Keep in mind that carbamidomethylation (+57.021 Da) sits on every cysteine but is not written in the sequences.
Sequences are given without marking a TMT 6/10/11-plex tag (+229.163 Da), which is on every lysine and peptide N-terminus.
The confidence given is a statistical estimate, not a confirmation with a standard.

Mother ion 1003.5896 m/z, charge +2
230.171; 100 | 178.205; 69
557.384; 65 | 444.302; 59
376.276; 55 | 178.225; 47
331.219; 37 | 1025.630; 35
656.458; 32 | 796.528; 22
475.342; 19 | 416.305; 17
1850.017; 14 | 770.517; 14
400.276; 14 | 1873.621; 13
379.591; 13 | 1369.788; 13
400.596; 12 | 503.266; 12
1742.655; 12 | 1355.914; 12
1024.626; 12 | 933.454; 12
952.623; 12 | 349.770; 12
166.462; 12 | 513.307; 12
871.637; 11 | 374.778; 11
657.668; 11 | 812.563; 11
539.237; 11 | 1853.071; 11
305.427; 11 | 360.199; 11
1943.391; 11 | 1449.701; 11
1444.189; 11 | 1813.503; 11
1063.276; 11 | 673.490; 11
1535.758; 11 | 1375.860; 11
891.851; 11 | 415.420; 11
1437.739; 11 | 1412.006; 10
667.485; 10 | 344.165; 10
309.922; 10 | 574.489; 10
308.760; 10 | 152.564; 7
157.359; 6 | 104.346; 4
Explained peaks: y1 +K at 376.28; y2 +V at 475.34; b1 +T at 331.22; b2 +L at 444.30; b3 +I at 557.38; b4 +V at 656.46; b5 +R at 812.56; b7 +PD at 1024.63; a2 at 416.31; cleaved tag at 230.17
Best candidate: TLIVRPDNTYEVK (firm)
PTMs: only the fixed ones; Precursor error: +1.6 ppm; Protein's organism: Mus musculus; Cleavage: one end was not made by the enzyme; Residues the ladder does not order: P6-D7, N8-E11

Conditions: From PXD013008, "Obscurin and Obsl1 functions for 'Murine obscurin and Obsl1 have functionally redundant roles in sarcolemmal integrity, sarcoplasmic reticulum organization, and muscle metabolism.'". This sample is of Mus musculus origin. Sample details: run type: fraction series; material: soleus muscle. Peptides were generated by digestion with trypsin. Which instrument and fragmentation? LTQ Orbitrap Elite and HCD.